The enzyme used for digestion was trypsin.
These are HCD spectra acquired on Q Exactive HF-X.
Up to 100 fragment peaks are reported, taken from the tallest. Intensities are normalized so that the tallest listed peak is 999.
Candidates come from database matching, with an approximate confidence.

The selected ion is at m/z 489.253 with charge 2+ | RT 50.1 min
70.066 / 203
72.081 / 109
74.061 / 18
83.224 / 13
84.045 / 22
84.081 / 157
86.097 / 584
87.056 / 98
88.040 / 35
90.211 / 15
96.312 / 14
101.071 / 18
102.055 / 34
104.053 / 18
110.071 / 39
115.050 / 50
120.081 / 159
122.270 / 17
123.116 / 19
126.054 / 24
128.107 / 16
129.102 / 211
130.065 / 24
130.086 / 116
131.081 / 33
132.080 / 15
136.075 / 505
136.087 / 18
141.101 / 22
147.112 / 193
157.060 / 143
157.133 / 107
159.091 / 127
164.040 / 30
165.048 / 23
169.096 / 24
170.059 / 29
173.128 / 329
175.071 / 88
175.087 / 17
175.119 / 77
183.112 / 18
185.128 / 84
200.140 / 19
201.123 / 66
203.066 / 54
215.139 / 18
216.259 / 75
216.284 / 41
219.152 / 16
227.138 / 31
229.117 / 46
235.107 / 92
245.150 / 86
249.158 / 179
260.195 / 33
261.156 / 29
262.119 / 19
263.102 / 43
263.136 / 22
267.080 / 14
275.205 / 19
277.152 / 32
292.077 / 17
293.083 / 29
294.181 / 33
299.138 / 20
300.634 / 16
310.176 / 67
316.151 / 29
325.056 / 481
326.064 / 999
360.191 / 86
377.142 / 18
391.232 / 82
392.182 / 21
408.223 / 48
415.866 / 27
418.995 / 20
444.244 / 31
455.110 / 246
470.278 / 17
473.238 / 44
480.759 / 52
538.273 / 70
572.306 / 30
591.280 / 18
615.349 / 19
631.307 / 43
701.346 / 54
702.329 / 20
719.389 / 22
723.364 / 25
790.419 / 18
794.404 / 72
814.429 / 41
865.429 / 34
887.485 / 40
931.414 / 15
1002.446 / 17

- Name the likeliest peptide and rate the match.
  YLEVYYK, probability 99%

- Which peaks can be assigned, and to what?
  72.081 Imm-V
84.045 Imm-E-H2O
84.081 Imm-K-NH3
86.097 Imm-L/I
102.055 Imm-E
129.102 y1-H2O
130.086 y1-NH3
136.075 Imm-Y
147.112 y1
249.158 a2
277.152 b2
310.176 y2
392.182 internal-EVY
473.238 y3
572.306 y4
701.346 y5
814.429 y6

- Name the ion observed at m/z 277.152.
  m/z 277.152 = b2; the first 2 residues (YL), charge 1+.

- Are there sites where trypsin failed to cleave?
  Count: 0.

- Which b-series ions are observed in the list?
  b2.

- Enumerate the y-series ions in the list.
  y1, y2, y3, y4, y5 and y6.